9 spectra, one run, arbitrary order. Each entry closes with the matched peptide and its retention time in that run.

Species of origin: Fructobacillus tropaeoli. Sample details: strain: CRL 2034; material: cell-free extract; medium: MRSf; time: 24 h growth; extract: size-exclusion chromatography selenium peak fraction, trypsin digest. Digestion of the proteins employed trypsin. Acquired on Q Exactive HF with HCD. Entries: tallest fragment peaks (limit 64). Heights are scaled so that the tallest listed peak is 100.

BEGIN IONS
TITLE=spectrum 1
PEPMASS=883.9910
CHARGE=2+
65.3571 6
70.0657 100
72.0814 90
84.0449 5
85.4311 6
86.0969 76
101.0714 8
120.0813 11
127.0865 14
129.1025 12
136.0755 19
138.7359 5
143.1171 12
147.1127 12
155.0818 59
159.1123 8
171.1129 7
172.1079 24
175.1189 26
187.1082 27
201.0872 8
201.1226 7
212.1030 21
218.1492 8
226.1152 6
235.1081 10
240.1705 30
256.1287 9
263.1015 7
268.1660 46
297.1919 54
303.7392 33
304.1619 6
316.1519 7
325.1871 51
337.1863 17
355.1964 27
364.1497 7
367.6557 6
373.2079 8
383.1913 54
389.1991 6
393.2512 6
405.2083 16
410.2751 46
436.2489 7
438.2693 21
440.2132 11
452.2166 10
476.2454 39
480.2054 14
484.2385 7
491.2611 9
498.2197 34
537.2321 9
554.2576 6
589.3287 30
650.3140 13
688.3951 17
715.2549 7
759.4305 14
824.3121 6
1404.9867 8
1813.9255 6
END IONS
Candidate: LGPGIDDLGGLAVIATER [very likely]
Peak annotations:
y1: 175.12
y2: 304.16
y3: 405.21
y4: 476.25
y5: 589.33
y6: 688.40
y7: 759.43
b2: 171.11
b3: 268.17
b4: 325.19
b5: 438.27
b7-18: 650.31
a2: 143.12
a3: 240.17
a4: 297.19
a5: 410.28
internal-GP-28: 127.09
internal-GP: 155.08
internal-GPG: 212.10
internal-PGID: 383.19
internal-PGIDD: 498.22
P immonium: 70.07
V immonium: 72.08
E-18 immonium: 84.04
L/I immonium: 86.10
Eluted at 66.4 min

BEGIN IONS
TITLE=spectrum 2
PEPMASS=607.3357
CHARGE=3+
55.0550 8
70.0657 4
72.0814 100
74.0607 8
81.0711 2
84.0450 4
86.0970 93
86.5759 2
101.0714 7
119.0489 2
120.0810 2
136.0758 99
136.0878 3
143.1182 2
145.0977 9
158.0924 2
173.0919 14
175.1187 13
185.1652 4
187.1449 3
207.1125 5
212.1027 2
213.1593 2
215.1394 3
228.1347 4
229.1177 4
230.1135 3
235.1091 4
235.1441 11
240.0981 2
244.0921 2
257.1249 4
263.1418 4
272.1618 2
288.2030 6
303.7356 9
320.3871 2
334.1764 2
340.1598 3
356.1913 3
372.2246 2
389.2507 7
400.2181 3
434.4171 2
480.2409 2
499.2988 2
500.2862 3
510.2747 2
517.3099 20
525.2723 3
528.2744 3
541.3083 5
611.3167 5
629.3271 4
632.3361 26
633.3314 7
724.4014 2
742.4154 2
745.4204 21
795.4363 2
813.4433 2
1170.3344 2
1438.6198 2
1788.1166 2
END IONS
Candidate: TAVQQTLAYVLDQTLR [near certain]
Peak annotations:
y1: 175.12
y2: 288.20
y3: 389.25
y4: 517.31
y5: 632.34
y6: 745.42
b2: 173.09
b3: 272.16
b4: 400.22
b5: 528.27
b6: 629.33
b7: 742.42
b8: 813.44
y1-17: 158.09
y3-17: 372.22
y4-18: 499.30
y4-17: 500.29
b6-18: 611.32
b7-18: 724.40
b8-18: 795.44
a1: 74.06
a2: 145.10
internal-VL-28: 185.17
internal-TL-28: 187.14
internal-AY-28: 207.11
internal-QT-18: 212.10
internal-VL: 213.16
internal-TL: 215.14
internal-VQ: 228.13
internal-LD: 229.12
internal-QT: 230.11
internal-AY: 235.11
internal-DQ: 244.09
internal-QQ: 257.12
internal-AYV: 334.18
internal-VQQ: 356.19
V immonium: 72.08
Q-17 immonium: 84.05
L/I immonium: 86.10
Q immonium: 101.07
Y immonium: 136.08
Eluted at 72.3 min

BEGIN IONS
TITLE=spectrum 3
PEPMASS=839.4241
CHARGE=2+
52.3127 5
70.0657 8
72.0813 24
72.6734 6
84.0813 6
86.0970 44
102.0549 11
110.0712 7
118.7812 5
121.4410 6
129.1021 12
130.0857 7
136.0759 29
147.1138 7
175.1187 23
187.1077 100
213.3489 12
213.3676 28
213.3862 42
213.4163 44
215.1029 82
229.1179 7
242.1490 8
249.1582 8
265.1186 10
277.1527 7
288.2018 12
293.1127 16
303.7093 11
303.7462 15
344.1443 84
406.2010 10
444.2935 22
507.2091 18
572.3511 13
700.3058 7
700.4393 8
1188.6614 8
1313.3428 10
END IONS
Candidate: DVEYLEDNKQGVIR [near certain]
Peak annotations:
y1: 175.12
y2: 288.20
y4: 444.29
y5: 572.35
y6: 700.44
b2: 215.10
b3: 344.14
b4: 507.21
a2: 187.11
internal-VE: 229.12
internal-YL-28: 249.16
internal-EY-28: 265.12
internal-YL: 277.15
internal-EY: 293.11
V immonium: 72.08
K-17 immonium: 84.08
L/I immonium: 86.10
E immonium: 102.05
Y immonium: 136.08
Eluted at 40.0 min

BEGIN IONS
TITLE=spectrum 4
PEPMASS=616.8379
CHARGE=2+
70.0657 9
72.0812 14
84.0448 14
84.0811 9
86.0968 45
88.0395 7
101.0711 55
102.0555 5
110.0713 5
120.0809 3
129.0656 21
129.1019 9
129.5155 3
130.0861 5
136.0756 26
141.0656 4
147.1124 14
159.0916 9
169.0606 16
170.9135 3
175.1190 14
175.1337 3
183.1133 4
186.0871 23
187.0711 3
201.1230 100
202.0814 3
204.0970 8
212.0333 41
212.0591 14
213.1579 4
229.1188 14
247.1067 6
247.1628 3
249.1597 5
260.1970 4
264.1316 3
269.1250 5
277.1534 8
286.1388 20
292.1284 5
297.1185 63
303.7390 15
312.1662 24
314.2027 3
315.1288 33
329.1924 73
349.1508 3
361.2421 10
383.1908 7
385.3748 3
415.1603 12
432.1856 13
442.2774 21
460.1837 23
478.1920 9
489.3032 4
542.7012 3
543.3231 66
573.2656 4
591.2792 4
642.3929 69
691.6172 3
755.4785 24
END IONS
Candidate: EGQYLVTIPGR [near certain]
Peak annotations:
y1: 175.12
y3: 329.19
y4: 442.28
y5: 543.32
y6: 642.39
y7: 755.48
b2: 187.07
b3: 315.13
b4: 478.19
b5: 591.28
y3-17: 312.17
b2-18: 169.06
b3-18: 297.12
b4-18: 460.18
b5-18: 573.27
a1: 102.06
internal-VT-18: 183.11
internal-GQ: 186.09
internal-VT: 201.12
internal-LV: 213.16
internal-YL-28: 249.16
internal-QY-28: 264.13
internal-YL: 277.15
internal-QY: 292.13
internal-GQY: 349.15
P immonium: 70.07
V immonium: 72.08
E-18 immonium: 84.04
L/I immonium: 86.10
Q immonium: 101.07
Y immonium: 136.08
Eluted at 47.2 min

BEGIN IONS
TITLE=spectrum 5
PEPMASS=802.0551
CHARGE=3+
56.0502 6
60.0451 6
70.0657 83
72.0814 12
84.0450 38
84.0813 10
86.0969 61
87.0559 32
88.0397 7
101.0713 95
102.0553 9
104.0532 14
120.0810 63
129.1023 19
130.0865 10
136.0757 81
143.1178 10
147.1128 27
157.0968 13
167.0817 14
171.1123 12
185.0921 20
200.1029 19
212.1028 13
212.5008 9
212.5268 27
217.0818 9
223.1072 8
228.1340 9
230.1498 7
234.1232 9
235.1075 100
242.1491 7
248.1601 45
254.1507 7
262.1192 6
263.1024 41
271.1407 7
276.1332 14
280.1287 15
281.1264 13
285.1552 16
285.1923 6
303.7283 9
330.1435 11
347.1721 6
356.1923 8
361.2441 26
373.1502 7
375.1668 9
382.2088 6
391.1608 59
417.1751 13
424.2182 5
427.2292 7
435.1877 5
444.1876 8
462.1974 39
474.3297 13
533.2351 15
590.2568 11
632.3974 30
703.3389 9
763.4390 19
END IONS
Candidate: DFQAAGLNPSYSENFMGTLLTK [near certain]
Peak annotations:
y1: 147.11
y2: 248.16
y3: 361.24
y4: 474.33
y6: 632.40
y7: 763.44
b2: 263.10
b3: 391.16
b4: 462.20
b5: 533.24
b6: 590.26
b7: 703.34
y1-18: 129.10
y1-17: 130.09
y2-18: 230.15
b3-18: 373.15
b4-18: 444.19
a1: 88.04
a2: 235.11
internal-GL-28: 143.12
internal-PS-28: 157.10
internal-PS-18: 167.08
internal-GL: 171.11
internal-PS: 185.09
internal-QA: 200.10
internal-NP: 212.10
internal-SE: 217.08
internal-LN: 228.13
internal-NF-28: 234.12
internal-AGL: 242.15
internal-NF: 262.12
internal-QAA: 271.14
internal-FQ: 276.13
internal-GLN: 285.16
internal-FQA: 347.17
internal-AGLN: 356.19
internal-GLNP: 382.21
internal-PSYS: 435.19
S immonium: 60.05
P immonium: 70.07
E-18 immonium: 84.05
K-17 immonium: 84.08
L/I immonium: 86.10
N immonium: 87.06
Q immonium: 101.07
E immonium: 102.06
M immonium: 104.05
F immonium: 120.08
Y immonium: 136.08
Eluted at 69.4 min

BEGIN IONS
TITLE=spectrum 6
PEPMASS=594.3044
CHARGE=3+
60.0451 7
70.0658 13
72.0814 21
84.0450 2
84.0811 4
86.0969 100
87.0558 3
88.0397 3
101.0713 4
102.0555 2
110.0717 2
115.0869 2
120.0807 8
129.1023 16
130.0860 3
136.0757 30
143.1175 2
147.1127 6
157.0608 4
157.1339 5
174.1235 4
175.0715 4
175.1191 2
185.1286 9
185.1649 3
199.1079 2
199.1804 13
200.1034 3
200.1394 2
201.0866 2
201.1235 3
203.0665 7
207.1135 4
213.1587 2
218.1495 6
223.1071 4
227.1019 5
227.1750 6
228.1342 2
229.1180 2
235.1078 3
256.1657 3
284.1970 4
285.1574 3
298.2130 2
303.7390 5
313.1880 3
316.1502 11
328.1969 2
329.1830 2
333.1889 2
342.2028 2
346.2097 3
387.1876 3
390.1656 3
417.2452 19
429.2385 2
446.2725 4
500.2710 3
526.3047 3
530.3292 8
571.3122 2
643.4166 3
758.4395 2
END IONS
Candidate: SDLLAAYSDSDLIAQAK [near certain]
Peak annotations:
y1: 147.11
y2: 218.15
y3: 346.21
y4: 417.25
y5: 530.33
y6: 643.42
y7: 758.44
b2: 203.07
b3: 316.15
b4: 429.24
b5: 500.27
b6: 571.31
y1-18: 129.10
y1-17: 130.09
y2-18: 200.14
y2-17: 201.12
y3-18: 328.20
y3-17: 329.18
a1: 60.05
a2: 175.07
internal-LA-28: 157.13
internal-LA: 185.13
internal-LL-28: 199.18
internal-AQ: 200.10
internal-AY-28: 207.11
internal-LL: 227.18
internal-DL: 229.12
internal-AY: 235.11
internal-LAA: 256.17
internal-LLA: 298.21
internal-IAQ: 313.19
internal-DLL: 342.20
Q-17 immonium: 84.05
K-17 immonium: 84.08
L/I immonium: 86.10
D immonium: 88.04
Q immonium: 101.07
Y immonium: 136.08
Eluted at 57.2 min

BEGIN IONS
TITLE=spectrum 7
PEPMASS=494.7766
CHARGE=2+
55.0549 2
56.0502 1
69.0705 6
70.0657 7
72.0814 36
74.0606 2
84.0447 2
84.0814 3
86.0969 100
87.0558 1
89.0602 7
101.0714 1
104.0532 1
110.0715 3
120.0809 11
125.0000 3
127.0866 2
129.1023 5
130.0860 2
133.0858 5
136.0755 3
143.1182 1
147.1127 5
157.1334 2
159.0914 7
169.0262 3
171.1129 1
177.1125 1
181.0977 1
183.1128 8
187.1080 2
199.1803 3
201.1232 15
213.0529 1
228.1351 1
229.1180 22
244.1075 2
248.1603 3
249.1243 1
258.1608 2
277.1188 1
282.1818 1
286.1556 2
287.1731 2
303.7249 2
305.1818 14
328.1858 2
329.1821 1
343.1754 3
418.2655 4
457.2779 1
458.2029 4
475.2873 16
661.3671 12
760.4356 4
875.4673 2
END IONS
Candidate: IDVWGIGTK [near certain]
Peak annotations:
y1: 147.11
y2: 248.16
y3: 305.18
y4: 418.27
y5: 475.29
y6: 661.37
y7: 760.44
y8: 875.47
b2: 229.12
b3: 328.19
y1-18: 129.10
y1-17: 130.09
y3-18: 287.17
y5-18: 457.28
a2: 201.12
internal-GI-28: 143.12
internal-GI: 171.11
internal-GIG: 228.14
internal-WG: 244.11
internal-VW-28: 258.16
internal-VW: 286.16
internal-GIGT: 329.18
internal-VWG: 343.18
internal-DVWG: 458.20
V immonium: 72.08
T immonium: 74.06
K-17 immonium: 84.08
L/I immonium: 86.10
W immonium: 159.09
Eluted at 51.7 min

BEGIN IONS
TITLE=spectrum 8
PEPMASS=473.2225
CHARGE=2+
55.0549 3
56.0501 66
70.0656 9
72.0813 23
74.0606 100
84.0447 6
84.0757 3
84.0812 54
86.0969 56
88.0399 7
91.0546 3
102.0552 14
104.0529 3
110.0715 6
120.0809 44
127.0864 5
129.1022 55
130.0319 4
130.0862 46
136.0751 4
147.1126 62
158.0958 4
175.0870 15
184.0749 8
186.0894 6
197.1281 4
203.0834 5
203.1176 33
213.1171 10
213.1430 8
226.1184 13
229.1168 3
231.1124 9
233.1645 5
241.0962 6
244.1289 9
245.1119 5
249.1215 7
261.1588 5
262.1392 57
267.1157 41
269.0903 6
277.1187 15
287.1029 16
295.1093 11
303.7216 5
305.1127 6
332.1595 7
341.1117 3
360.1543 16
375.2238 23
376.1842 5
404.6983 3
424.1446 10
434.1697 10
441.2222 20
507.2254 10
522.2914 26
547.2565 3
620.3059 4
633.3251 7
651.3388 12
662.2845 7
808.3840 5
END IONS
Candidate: M[+15.9949]FEFLDK [near certain]
Peak annotations:
y1: 147.11
y2: 262.14
y3: 375.22
y4: 522.29
y5: 651.34
b2: 295.11
y1-18: 129.10
y1-17: 130.09
y2-18: 244.13
y2-17: 245.11
y5-18: 633.33
b2-64: 231.11
b3-64: 360.15
b4-64: 507.23
b5-64: 620.31
a2: 267.12
parent-64^2: 441.22
internal-FLD: 376.18
E-18 immonium: 84.04
K-17 immonium: 84.08
L/I immonium: 86.10
D immonium: 88.04
E immonium: 102.06
M immonium: 104.05
F immonium: 120.08
Eluted at 48.0 min

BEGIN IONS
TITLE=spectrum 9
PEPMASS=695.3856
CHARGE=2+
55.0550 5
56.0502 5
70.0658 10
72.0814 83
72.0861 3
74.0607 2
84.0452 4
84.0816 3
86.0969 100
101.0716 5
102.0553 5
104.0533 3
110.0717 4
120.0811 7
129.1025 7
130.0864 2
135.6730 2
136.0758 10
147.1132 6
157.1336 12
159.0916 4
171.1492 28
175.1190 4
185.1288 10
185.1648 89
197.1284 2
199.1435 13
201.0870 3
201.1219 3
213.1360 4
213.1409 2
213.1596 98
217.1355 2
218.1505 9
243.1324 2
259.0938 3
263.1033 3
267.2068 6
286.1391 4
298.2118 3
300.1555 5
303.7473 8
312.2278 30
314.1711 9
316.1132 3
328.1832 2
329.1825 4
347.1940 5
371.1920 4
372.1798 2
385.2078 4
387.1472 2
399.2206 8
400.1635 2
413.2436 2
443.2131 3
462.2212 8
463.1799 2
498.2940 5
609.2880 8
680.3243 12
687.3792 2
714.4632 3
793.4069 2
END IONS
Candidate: LVVVDALAFDEAK [near certain]
Peak annotations:
y1: 147.11
y2: 218.15
y3: 347.19
y4: 462.22
y5: 609.29
y6: 680.32
y7: 793.41
b2: 213.16
b3: 312.23
y1-18: 129.10
y1-17: 130.09
y2-17: 201.12
y3-18: 329.18
a2: 185.16
internal-AL-28: 157.13
internal-VV-28: 171.15
internal-AL: 185.13
internal-VV: 199.14
internal-EA: 201.09
internal-FD: 263.10
internal-VDA: 286.14
internal-VVV: 298.21
internal-DAL: 300.16
internal-VVD: 314.17
internal-DEA: 316.11
internal-DALA: 371.19
internal-VVDA: 385.21
internal-VDAL: 399.22
internal-AFDE: 463.18
V immonium: 72.08
E-18 immonium: 84.05
K-17 immonium: 84.08
L/I immonium: 86.10
E immonium: 102.06
F immonium: 120.08
Eluted at 61.0 min